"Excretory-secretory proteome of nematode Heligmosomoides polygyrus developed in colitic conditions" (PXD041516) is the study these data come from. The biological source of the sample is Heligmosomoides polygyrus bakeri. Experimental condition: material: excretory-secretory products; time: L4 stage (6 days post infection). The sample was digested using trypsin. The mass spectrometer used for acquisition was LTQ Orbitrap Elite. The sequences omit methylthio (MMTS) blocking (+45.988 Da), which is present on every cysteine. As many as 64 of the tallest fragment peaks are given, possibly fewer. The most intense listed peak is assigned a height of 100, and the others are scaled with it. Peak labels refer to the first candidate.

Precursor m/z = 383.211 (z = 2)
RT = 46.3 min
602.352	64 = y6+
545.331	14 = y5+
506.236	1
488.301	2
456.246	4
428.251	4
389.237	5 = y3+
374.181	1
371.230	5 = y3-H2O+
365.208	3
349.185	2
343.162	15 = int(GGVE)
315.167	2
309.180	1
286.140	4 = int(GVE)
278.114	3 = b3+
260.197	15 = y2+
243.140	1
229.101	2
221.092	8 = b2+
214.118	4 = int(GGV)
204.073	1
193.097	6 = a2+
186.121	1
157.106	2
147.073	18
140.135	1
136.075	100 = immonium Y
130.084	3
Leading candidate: YGGVEIK
Probability: 99%
Modified residues: none
Chemical formula: C35H56N8O11
Calculated mass: 764.4069 Da
Cleavages seen: 5 of 6
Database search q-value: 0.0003
Observed mass: 764.407 Da